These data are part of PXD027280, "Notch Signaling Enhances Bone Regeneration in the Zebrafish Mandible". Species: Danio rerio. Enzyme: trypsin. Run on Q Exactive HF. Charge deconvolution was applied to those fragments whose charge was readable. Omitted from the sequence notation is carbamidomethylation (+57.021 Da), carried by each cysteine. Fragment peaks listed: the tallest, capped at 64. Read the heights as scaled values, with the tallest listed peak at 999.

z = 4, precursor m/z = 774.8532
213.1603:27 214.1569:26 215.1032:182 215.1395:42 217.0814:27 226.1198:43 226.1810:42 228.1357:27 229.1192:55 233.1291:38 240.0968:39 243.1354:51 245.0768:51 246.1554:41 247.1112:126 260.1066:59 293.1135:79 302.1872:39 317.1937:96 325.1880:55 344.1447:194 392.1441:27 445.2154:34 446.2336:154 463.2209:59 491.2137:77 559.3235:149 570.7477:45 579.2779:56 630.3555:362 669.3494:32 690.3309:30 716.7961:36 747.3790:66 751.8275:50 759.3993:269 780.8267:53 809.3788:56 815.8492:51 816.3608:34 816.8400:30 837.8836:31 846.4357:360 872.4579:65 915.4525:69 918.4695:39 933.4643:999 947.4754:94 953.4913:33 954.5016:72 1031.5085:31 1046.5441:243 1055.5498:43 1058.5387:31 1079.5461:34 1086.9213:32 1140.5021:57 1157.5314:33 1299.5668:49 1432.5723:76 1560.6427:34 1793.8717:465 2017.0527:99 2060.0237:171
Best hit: VDEFPLCAHMVSDEYEQLSSEALEAAR - confident
Mods: only the fixed ones
Elemental formula: C132H202N34O48S2
Share of listed intensity explained: 59%
Bond coverage: 14 of 26
Protein match: Large ribosomal subunit protein uL16 (rpl10, Q7ZV96)
Protein positions: 43-69
Species: Danio rerio
Measured neutral mass: 3095.384 Da
Peak identities:
213.1603 27 n/a
214.1569 26 n/a
215.1032 182 b2
215.1395 42 internal LE-CO
217.0814 27 internal SE
226.1198 43 n/a
226.1810 42 n/a
228.1357 27 n/a
229.1192 55 n/a
233.1291 38 n/a
240.0968 39 n/a
243.1354 51 internal LE
245.0768 51 internal DE
246.1554 41 y2
247.1112 126 n/a
260.1066 59 n/a
293.1135 79 internal EY
302.1872 39 n/a
317.1937 96 y3
325.1880 55 n/a
344.1447 194 b3
392.1441 27 internal DEF
445.2154 34 n/a
446.2336 154 y4
463.2209 59 a4
491.2137 77 b4
559.3235 149 y5
570.7477 45 n/a
579.2779 56 n/a
630.3555 362 y6
669.3494 32 n/a
690.3309 30 n/a
716.7961 36 n/a
747.3790 66 n/a
751.8275 50 n/a
759.3993 269 y7
780.8267 53 n/a
809.3788 56 n/a
815.8492 51 b14++
816.3608 34 n/a
816.8400 30 n/a
837.8836 31 n/a
846.4357 360 y8
872.4579 65 n/a
915.4525 69 y9-H2O
918.4695 39 n/a
933.4643 999 y9
947.4754 94 n/a
953.4913 33 n/a
954.5016 72 n/a
1031.5085 31 n/a
1046.5441 243 y10
1055.5498 43 n/a
1058.5387 31 n/a
1079.5461 34 n/a
1086.9213 32 n/a
1140.5021 57 n/a
1157.5314 33 n/a
1299.5668 49 b11
1432.5723 76 n/a
1560.6427 34 n/a
1793.8717 465 n/a
2017.0527 99 n/a
2060.0237 171 n/a